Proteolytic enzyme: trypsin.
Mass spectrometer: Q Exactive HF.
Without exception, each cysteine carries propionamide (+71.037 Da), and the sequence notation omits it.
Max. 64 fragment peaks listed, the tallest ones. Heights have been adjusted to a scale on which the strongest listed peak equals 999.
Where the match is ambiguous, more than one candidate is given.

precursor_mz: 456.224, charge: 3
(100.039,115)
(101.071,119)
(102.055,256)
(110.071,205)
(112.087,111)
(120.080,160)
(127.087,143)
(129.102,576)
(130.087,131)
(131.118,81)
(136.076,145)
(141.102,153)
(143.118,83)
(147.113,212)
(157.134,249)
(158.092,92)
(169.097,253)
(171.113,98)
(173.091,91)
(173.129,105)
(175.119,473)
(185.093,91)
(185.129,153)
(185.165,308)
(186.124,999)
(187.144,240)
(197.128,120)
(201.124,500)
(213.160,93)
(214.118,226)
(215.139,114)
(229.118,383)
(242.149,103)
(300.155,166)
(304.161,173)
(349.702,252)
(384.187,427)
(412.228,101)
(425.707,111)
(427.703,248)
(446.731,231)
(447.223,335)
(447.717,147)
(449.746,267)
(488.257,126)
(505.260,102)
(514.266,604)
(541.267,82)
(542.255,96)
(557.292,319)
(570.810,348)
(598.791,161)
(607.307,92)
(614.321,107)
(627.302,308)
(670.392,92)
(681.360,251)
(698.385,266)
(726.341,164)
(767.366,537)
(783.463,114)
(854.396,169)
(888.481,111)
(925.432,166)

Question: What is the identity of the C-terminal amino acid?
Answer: K, that is, lysine.

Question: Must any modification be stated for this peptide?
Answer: None.

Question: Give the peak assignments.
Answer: y1 +K 147.11, y3 +HQ 412.23, y4 +E 541.27, y6 +PE 767.37, y6²⁺ 384.19, y7 +S 854.40, y7²⁺ 427.70, y8 +A 925.43, b2 +NV 214.12, y1-H2O 129.10, y1-NH3 130.09, a2 186.12, internal DLA 300.16, immonium Q 101.07, immonium E 102.06, immonium H 110.07

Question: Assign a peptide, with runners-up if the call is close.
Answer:
1) NVDLASPEEHQK, very high

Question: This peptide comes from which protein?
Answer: Protein PALS1 (PALS1, A0A3Q1LY00), residues 20 to 31.